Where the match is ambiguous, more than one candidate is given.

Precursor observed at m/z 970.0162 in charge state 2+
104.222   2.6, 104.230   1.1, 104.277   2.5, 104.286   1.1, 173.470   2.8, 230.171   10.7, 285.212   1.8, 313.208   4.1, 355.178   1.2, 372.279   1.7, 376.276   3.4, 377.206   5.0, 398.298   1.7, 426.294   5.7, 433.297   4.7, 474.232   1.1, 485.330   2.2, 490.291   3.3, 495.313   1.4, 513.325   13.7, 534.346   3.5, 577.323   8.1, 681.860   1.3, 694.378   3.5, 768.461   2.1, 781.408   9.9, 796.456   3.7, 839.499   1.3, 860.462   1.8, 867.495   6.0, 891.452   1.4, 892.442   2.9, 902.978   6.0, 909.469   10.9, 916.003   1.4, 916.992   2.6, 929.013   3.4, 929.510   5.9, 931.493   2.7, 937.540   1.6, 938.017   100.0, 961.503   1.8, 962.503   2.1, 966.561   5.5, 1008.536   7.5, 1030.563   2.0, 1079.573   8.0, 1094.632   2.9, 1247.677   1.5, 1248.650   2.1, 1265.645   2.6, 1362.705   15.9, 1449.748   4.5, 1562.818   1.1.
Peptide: (tmt)-M(ox)LSPWAVQSC(cam)TGK(tmt) (99%)
Formula: C79[13C]8H141N19[15N]2O24S2
Calculated mass: 1938.0109 Da
Mass error: +3.6 ppm
Intensity explained: 82%
Backbone bonds with an ion: 12 of 12
From protein: Pherophorin domain-containing protein (CHLRE_17g710300v5, A0A2K3CPL3)
Protein positions: 346-358
Assigned peaks: 376.276 y1 +K(tmt), 433.297 y2 +G, 534.346 y3 +T, 694.378 y4 +C(cam), 781.408 y5 +S, 909.469 y6 +Q, 1008.536 y7 +V, 1079.573 y8 +A, 1265.645 y9 +W, 1362.705 y10 +P, 681.860 y10++, 1449.748 y11 +S, 1562.818 y12 +L, 377.206 b1 +(tmt)-M(ox), 490.291 b2 +L, 577.323 b3 +S, 860.462 b5 +PW, 931.493 b6 +A, 1030.563 b7 +V, 891.452 y6-H2O, 892.442 y6-NH3, 426.294 b2-CH4SO, 513.325 b3-CH4SO, 796.456 b5-CH4SO, 867.495 b6-CH4SO, 966.561 b7-CH4SO, 938.017 p-CH4SO++, 961.503 p-NH3++, 355.178 internal PWA, 230.171 tag ion

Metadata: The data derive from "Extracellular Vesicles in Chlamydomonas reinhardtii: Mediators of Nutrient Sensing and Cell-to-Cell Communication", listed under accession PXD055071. Sample species: Chlamydomonas reinhardtii. The sample: material: extracellular vesicles from culture medium. The proteins had been digested by trypsin. MS2 spectra: HCD, acquired on Orbitrap Fusion.